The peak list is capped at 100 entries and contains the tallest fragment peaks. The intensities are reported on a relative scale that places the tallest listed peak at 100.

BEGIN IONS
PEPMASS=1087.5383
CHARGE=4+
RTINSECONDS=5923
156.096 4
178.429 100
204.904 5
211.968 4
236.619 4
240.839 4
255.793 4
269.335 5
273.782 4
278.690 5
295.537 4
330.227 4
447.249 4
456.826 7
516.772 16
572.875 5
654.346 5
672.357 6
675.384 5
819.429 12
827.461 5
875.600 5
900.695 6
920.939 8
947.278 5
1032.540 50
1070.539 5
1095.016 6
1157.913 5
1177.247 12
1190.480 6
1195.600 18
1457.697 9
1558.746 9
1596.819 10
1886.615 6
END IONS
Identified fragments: 1032.54 (y9); 516.77 (y9++); 1195.60 (y10 +Y); 1457.70 (y12 +DF); 672.36 (b7); 819.43 (b8 +F); 654.35 (b7-H2O)
Best candidate: SSPSVTLFPPSSEELETNKATLVC(+57.02)TITDFYPGVVTVDW(+31.99)K (35%)

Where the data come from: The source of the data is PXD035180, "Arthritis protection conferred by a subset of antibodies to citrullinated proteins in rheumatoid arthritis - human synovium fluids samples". Organism(s): Homo sapiens. Synovial fluid from rheumatoid arthritis patients was subjected to immunoprecipitation with monoclonal anti-citrullinated protein antibodies (E4, L2, and the non-citrulline-binding mutant E4m) to identify captured proteins. Sample details: material: synovial fluid, immunoprecipitated; clinical group: rheumatoid arthritis. Enzymatic digestion was performed using trypsin. Spectra from Orbitrap Fusion Lumos, fragmentation method HCD.